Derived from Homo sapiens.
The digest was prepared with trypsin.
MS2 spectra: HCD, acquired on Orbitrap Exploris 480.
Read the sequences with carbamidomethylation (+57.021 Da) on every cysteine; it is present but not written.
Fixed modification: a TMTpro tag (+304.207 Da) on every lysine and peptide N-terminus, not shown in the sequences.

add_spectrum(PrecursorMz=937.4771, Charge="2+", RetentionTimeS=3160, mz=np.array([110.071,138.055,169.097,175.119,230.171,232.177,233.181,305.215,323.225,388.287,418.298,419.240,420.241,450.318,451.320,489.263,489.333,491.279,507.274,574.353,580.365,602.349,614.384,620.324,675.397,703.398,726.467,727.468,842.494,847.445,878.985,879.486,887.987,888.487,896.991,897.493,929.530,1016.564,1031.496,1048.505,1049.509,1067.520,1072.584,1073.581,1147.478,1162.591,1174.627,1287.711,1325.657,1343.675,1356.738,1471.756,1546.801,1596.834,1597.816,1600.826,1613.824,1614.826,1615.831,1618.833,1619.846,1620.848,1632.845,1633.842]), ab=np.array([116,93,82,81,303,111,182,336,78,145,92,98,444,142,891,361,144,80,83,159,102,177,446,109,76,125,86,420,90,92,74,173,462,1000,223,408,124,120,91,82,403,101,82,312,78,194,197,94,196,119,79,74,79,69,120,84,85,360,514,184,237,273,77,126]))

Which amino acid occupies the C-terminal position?
K, that is, lysine.

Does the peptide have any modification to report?
Yes (phosphorylation on S2).

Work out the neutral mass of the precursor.
1872.940 Da, the result of (m/z minus 1.00728) times 2.

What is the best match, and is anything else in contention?
  DS[+79.9663]LTGSSDLYK (secure, 98%)

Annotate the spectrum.
451.32,y1 +K
614.38,y2 +Y
727.47,y3 +L
842.49,y4 +D
929.53,y5 +S
1016.56,y6 +S
1073.58,y7 +G
1174.63,y8 +T
1287.71,y9 +L
420.24,b1 +D
1147.48,b8
1356.74,y10-H3PO4
489.26,b2-H3PO4
602.35,b3-H3PO4
703.40,b4-H3PO4
847.45,b6-H3PO4
1049.51,b8-H3PO4
1162.59,b9-H3PO4
1325.66,b10-H3PO4
888.49,p-H3PO4^2+
305.22,cleaved tag

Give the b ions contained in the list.
b1 and b8.

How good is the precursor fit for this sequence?
Computed m/z 937.4756, giving +1.6 ppm error.

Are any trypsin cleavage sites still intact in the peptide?
No site was missed.

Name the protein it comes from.
Pumilio homolog 1 (PUM1, Q14671), residues 708 to 718.